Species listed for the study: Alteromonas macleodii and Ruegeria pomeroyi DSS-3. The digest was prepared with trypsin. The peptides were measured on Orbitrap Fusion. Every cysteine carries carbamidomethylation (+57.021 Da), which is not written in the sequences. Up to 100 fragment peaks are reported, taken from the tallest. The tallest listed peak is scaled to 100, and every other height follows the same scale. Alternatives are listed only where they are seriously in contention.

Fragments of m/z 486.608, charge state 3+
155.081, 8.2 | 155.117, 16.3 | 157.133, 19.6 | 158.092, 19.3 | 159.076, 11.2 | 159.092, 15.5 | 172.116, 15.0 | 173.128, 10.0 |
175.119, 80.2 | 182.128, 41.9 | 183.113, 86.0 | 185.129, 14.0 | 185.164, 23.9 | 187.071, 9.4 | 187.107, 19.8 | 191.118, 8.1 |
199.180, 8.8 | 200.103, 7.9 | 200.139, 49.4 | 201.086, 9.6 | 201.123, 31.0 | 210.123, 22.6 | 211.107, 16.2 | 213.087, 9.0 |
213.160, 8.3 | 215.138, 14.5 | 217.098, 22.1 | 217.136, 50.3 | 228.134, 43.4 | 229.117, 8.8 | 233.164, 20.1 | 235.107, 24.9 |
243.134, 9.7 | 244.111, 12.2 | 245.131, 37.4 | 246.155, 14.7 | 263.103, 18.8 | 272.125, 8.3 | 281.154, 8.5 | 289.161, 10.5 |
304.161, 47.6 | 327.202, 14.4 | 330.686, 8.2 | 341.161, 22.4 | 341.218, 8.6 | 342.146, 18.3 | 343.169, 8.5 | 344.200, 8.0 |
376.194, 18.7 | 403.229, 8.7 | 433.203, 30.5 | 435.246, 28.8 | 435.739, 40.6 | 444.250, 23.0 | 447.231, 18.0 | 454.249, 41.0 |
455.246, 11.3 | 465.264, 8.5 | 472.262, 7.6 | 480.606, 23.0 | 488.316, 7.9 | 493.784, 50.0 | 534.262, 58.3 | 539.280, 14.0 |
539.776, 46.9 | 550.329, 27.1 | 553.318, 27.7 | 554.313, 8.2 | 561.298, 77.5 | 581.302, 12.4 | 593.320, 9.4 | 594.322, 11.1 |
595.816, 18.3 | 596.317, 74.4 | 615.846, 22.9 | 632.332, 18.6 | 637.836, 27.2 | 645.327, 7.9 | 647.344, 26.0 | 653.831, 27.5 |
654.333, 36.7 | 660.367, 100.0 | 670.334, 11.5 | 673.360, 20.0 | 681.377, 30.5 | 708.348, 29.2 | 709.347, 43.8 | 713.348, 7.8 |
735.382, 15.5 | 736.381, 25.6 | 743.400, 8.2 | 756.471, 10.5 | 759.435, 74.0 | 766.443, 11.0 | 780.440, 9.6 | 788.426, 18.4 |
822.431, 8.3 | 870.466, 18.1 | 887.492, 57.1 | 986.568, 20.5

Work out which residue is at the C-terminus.
Arginine, i.e. R.

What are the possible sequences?
QVMLVQVVKEER (99%)

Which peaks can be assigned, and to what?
{"y1": 175.119, "y2": 304.161, "y3": 433.203, "y4": 561.298, "y4++": 281.154, "y5": 660.367, "y5++": 330.686, "y6": 759.435, "y7": 887.492, "y7++": 444.250, "y8": 986.568, "y8++": 493.784, "y9++": 550.329, "y10++": 615.846, "b2": 228.134, "b4": 472.262, "y1-NH3": 158.092, "y7-NH3": 870.466, "y7-H2O++": 435.246, "y7-NH3++": 435.739, "b2-H2O": 210.123, "b2-NH3": 211.107, "b3-H2O": 341.161, "b3-NH3": 342.146, "b4-H2O": 454.249, "b5-H2O": 553.318, "b6-H2O": 681.377, "b7-H2O": 780.440, "a2": 200.139, "precursor-H2O+++": 480.606, "internal LV-CO": 185.164, "internal LV": 213.160, "internal ML-CO": 217.136, "internal ML": 245.131, "internal VQV": 327.202, "internal LVQ": 341.218, "internal VML": 344.200}

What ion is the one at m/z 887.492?
mz=887.492; ion=y7; description=the last 7 residues (QVVKEER), charge 1+

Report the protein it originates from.
Ribonuclease E (rne, Q5LS75, Ruegeria pomeroyi), residues 291 to 302.

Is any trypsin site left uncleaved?
1 skipped, after K9.